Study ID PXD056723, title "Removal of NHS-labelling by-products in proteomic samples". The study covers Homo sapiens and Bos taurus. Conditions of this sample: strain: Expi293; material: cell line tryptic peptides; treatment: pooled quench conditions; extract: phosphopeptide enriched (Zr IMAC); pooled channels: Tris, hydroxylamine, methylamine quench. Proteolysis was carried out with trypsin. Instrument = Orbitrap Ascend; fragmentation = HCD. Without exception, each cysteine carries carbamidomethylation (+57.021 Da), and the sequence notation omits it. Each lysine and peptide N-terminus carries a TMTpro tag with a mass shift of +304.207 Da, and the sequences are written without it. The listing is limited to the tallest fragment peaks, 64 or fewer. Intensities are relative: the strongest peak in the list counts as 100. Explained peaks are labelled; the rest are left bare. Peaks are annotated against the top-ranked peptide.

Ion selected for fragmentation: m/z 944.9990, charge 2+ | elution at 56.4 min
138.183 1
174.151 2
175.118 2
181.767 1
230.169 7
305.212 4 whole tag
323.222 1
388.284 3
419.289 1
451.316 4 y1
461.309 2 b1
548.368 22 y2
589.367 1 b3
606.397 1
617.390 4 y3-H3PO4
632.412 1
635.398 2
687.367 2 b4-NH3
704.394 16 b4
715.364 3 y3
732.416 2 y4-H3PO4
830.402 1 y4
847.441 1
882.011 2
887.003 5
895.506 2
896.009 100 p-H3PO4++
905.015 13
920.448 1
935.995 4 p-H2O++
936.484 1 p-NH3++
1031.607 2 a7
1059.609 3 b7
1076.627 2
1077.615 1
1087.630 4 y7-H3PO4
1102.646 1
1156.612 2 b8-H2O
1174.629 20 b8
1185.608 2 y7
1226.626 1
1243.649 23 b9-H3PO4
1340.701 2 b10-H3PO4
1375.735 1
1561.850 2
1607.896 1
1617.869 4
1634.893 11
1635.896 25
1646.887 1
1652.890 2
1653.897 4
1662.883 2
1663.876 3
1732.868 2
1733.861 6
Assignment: RAGDLLEDS(+79.97)PK (0.99)
Error: -6.2 ppm
Matched intensity: 66%
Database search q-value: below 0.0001
Order not fixed by the main ion series: A2-G3, L5-E7